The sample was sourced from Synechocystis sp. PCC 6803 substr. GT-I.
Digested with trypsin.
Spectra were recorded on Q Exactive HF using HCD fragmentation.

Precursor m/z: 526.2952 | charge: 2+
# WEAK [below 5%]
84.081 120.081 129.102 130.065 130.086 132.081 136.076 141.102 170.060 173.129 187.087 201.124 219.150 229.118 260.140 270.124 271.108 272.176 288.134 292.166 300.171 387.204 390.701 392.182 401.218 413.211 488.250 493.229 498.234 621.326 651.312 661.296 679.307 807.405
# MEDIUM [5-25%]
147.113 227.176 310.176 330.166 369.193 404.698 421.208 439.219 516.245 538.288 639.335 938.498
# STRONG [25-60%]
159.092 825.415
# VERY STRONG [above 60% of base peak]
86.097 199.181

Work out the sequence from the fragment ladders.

The precursor ion (m/z 526.2952, charge 2+) has a neutral mass of 1050.576 Da.

y-ion ladder, read starting at the C-terminus, from H2O plus a proton (19.018):
y1 147.113: +128.095 = K
y2 310.176: +163.063 = Y
y3 439.219: +129.043 = E
y4 538.288: +99.069 = V
y5 639.335: +101.047 = T
y6 825.415: +186.080 = W
y7 938.498: +113.083 = L/I
Remaining mass between the last y ion and MH+: 113.09 = L/I

The peptide comes out as LLWTVEYK, calculated mass 1050.575 Da. The ladders do not distinguish L from I.

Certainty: high, 99%
Fragment matches: 147.113: y1; 310.176: y2; 439.219: y3; 538.288: y4; 639.335: y5; 825.415: y6; 413.211: y6^2; 938.498: y7; 227.176: b2; 129.102: y1-18; 130.086: y1-17; 292.166: y2-18; 421.208: y3-18; 621.326: y5-18; 807.405: y6-18; 404.698: y6-17^2; 199.181: a2; 173.129: internal TV-28; 201.124: internal TV; 229.118: internal VE; 260.140: internal WT-28; 270.124: internal WT-18; 272.176: internal LW-28; 288.134: internal WT; 300.171: internal LW; 330.166: internal TVE; 369.193: internal WTV-18; 387.204: internal WTV; 392.182: internal VEY; 401.218: internal LWT; 493.229: internal TVEY; 516.245: internal WTVE; 84.081: imm K-17; 86.097: imm L/I; 136.076: imm Y; 159.092: imm W